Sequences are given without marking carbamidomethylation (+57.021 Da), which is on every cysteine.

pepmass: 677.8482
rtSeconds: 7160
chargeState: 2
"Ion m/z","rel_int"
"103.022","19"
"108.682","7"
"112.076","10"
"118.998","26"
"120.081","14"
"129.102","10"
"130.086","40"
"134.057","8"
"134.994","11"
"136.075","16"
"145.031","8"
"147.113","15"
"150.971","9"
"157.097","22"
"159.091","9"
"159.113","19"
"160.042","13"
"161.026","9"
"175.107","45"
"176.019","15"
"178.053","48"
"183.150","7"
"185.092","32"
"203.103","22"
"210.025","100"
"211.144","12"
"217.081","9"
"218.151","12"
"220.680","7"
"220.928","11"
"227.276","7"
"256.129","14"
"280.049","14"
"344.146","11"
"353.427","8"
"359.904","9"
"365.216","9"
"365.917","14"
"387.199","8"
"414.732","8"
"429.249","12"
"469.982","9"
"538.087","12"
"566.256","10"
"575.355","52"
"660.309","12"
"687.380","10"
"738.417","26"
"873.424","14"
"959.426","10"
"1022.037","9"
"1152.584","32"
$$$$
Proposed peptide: TTADDLYPLFAK (prob. 99%)
Elemental formula: C63H95N13O20
Precursor mass error: +0.2 ppm
Matched intensity: 41%
Bonds covered: 6 of 11
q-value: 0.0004
Protein match: Serine/arginine-rich splicing factor SC35 (SC35, Q9FMG4)
Species: Arabidopsis thaliana
Residues whose order the peaks leave open: A3-L6, P8-L9
Fragment matches:
- imm. F, 120.081
- y1-H2O, 129.102
- y1-NH3, 130.086
- imm. Y, 136.075
- y1, 147.113
- a2, 175.107
- b2-H2O, 185.092
- b2, 203.103
- y2, 218.151
- b3-H2O, 256.129
- int. DDL, 344.146
- y3, 365.216
- int. PLFA, 429.249
- y5, 575.355
- y6, 738.417
- y10, 1152.584

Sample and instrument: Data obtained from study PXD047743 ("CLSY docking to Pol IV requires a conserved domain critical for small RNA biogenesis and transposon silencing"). This sample is of Arabidopsis thaliana origin. Conditions of this sample: material: flowers, immunoprecipitated. Proteolysis was carried out with trypsin. The instrument was Q Exactive.